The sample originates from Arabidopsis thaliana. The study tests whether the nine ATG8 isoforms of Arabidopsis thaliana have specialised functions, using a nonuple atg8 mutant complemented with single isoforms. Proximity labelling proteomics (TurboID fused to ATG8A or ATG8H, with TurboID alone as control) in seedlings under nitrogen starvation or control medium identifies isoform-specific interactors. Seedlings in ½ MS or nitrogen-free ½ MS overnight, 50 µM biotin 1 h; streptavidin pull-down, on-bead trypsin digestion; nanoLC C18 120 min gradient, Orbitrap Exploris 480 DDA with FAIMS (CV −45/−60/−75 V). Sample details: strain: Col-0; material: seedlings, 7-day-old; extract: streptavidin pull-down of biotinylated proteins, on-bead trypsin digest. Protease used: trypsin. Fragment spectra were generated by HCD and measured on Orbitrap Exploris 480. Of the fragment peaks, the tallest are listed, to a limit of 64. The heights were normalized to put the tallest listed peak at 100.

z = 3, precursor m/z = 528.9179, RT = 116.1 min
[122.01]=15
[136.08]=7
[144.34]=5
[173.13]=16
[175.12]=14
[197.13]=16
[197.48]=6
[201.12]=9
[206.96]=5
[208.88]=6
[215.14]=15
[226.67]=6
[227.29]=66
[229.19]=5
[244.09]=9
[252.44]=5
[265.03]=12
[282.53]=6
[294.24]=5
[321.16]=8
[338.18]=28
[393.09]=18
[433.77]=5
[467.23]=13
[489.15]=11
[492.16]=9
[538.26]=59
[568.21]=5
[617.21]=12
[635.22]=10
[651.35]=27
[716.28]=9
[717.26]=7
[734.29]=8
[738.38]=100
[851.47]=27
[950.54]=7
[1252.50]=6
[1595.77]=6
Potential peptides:
- ELC(+45.99)DQVLSLAEYR - 0.99
Monoisotopic mass: 1583.7324 Da | Share of listed intensity explained: 72% | Neutral mass: 1583.732 Da
Ions assigned:
- 136.08: Imm-Y
- 173.13: internal LS-CO
- 175.12: y1
- 201.12: internal LS
- 215.14: a2
- 244.09: internal DQ
- 265.03: internal C(+45.99)D
- 321.16: y2-NH3
- 338.18: y2
- 393.09: internal C(+45.99)DQ
- 467.23: y3
- 489.15: b4-H2O
- 492.16: internal C(+45.99)DQV
- 538.26: y4
- 617.21: b5-H2O
- 635.22: b5
- 651.35: y5
- 716.28: b6-H2O
- 717.26: b6-NH3
- 734.29: b6
- 738.38: y6
- 851.47: y7
- 950.54: y8